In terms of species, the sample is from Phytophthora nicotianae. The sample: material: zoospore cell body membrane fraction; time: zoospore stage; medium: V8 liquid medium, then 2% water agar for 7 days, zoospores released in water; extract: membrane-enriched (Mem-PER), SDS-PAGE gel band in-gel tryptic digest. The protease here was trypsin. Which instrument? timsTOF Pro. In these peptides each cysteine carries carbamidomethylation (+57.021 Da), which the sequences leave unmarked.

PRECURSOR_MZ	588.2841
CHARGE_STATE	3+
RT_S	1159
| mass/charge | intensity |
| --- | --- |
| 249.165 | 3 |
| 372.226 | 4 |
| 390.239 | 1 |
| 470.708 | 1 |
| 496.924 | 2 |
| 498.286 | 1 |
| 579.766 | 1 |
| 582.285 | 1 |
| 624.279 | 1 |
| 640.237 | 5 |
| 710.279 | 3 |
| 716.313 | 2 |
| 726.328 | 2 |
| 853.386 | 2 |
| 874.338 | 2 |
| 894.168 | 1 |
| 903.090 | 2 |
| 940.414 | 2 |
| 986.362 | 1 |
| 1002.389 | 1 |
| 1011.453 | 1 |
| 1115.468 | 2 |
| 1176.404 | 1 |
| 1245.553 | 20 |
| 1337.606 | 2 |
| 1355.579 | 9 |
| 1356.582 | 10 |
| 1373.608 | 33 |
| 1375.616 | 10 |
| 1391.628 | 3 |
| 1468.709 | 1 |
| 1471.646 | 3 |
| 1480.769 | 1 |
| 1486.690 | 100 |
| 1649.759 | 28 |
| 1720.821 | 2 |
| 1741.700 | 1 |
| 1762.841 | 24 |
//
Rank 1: LYIQSFASHDNDPQK [99%]
Chemical formula: C78H115N21O26; Order taken from the database: D10-D12, P13-K15
Matched peaks:
* 372.226 = y3
* 716.313 = y6
* 853.386 = y7
* 940.414 = y8
* 470.708 = y8^2+
* 1011.453 = y9
* 579.766 = y10^2+
* 1245.553 = y11
* 1373.608 = y12
* 1486.690 = y13
* 1649.759 = y14
* 390.239 = b3
* 1391.628 = b12
* 1356.582 = y12-NH3
* 1471.646 = b13-NH3
* 582.285 = prec-H2O^3+
* 1762.841 = prec